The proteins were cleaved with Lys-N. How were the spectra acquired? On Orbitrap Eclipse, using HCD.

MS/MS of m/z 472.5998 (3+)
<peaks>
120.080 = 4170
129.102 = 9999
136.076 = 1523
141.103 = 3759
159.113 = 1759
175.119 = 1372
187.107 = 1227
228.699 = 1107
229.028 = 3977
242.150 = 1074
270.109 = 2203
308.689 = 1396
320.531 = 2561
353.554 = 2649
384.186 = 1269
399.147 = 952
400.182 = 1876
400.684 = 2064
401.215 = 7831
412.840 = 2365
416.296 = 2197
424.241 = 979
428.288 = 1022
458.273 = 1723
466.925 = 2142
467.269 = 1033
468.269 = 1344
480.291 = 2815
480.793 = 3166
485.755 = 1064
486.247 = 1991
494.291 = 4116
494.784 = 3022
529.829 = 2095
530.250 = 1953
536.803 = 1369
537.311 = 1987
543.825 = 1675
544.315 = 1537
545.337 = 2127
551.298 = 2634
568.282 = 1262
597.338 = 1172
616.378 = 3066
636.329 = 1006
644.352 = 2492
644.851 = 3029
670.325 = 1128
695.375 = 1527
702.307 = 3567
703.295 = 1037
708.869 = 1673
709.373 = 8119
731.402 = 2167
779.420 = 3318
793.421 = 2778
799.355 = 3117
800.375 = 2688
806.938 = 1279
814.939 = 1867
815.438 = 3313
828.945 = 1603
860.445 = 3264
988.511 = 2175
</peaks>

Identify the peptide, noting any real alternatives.
KSVLQEDAEKLR, 99%

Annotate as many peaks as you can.
y(1) = 175.12, y(5)^2 = 308.69, y(3) = 416.30, b(4) = 428.29, p-17^3 = 466.93, y(8)-18^2 = 485.76, y(8)-17^2 = 486.25, y(4) = 545.34, y(9)^2 = 551.30, y(5) = 616.38, y(11)^2 = 644.35, y(11)^2 13C = 644.85, y(6) = 731.40, y(7) = 860.45, y(8) = 988.51